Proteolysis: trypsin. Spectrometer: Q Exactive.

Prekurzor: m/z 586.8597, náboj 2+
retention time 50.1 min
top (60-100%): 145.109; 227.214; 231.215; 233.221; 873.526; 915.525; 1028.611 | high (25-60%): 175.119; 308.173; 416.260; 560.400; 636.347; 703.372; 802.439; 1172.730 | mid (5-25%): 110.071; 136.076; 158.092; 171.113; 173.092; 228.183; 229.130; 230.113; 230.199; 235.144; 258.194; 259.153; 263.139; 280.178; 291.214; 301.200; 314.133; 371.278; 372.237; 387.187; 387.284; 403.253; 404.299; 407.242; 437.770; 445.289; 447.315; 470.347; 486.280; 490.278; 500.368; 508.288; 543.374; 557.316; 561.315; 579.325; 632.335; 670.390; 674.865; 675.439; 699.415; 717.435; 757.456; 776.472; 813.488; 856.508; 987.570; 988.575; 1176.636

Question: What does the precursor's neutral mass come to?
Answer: Multiplying (m/z − 1.00728) by 2 gives a neutral mass of 1171.705 Da.

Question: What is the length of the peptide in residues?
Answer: A total of 10 residues.

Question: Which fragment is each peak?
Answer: 175.119: y1; 416.260: y4; 632.335: y6; 703.372: y7; 802.439: y8; 915.525: y9; 258.194: b1; 371.278: b2; 470.347: b3; 757.456: b6; 158.092: y1-NH3; 229.130: y2-NH3; 230.199: a1; 387.187: int VATD; 145.109: cleaved tag

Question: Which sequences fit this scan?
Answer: [+144.1021]-ILVATDVAAR
Posterior probability: 0.99
Another precursor seems to contribute: [+144.1021]-YVTAGMNPTDLK[+144.1021]R/3 at m/z 585.32, with 407.242: b2; 447.315: y2; 508.288: b3; 560.400: y3; 579.325: b4; 636.347: b5; 776.472: y5; 873.526: y6; 987.570: y7